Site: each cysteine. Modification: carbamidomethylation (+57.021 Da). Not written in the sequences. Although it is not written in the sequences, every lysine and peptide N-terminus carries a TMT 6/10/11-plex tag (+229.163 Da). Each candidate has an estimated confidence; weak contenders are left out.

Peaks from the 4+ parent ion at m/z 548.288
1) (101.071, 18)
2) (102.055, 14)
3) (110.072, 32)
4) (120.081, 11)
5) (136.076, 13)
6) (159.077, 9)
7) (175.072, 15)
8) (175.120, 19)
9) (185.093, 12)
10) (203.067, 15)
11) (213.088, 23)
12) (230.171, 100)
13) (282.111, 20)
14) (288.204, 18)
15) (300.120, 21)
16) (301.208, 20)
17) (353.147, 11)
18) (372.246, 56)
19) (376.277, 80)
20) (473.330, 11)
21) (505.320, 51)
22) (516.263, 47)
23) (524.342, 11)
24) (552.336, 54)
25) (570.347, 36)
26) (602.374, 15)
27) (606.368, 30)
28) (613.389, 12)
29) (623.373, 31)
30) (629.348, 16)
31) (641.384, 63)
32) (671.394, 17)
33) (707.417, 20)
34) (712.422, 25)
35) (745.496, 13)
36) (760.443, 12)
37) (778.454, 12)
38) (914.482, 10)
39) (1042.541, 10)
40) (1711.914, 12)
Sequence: AAPTAASDQPDSAATTEK
Estimated confidence: 0.99
Runners-up: none found
Mods: only the fixed ones; Molecular formula: C86[13C]8H154N22[15N]2O35; Share of listed intensity explained: 76%; Organism: Homo sapiens; Observed mass: 2189.123 Da
Annotation: 101.07 immonium Q, 102.06 immonium E, 159.08 internal-AS, 175.07 internal-SD-CO, 185.09 internal-PD-CO, 203.07 internal-SD, 213.09 internal-PD, 230.17 intact tag, 282.11 internal-PDS-H2O, 300.12 internal-PDS, 301.21 b1, 372.25 b2, 376.28 y1, 505.32 y2, 552.34 b4-H2O, 570.35 b4, 606.37 y3, 613.39 a5, 623.37 b5-H2O, 641.38 b5, 707.42 y4, 712.42 b6, 760.44 y5-H2O, 778.45 y5, 914.48 b8, 1042.54 b9

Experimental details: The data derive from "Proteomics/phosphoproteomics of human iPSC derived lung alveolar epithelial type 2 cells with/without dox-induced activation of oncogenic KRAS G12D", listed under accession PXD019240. The origin of the sample is Homo sapiens. Conditions of this sample: strain: iPSC line with NKX2-1 GFP and SFTPC tdTomato reporters; material: iPSC-derived alveolar epithelial type 2 cells; genotype: doxycycline-inducible KRAS G12D in AAVS1; extract: whole proteome; tmt mix: doxycycline vs vehicle. Proteolysis was carried out with trypsin. Spectrometer: Q Exactive HF-X. Where isotope peaks gave a fragment's charge, it was converted to its singly charged m/z.